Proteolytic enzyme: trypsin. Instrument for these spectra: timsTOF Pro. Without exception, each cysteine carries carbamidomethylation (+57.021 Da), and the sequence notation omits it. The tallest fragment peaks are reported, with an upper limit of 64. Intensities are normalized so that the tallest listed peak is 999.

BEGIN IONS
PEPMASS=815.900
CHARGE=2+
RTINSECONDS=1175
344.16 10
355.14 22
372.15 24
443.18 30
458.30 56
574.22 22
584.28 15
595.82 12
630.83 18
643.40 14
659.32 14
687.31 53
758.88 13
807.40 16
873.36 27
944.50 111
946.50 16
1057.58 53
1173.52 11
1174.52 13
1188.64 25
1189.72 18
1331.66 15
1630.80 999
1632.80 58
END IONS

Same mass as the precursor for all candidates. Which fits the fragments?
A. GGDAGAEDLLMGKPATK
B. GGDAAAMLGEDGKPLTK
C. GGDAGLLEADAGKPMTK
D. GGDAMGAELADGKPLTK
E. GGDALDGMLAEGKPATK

B, peptide GGDAAAMLGEDGKPLTK.

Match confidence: 0.99
Labelled peaks:
344.16,a5
372.15,b5
443.18,b6
458.30,y4
574.22,b7
643.40,y6
659.32,a8
687.31,b8
758.88,y15 2+
807.40,precursor-NH3 2+
873.36,b10
944.50,y9
1057.58,y10
1173.52,b13
1174.52,b13 iso1
1188.64,y11
1630.80,precursor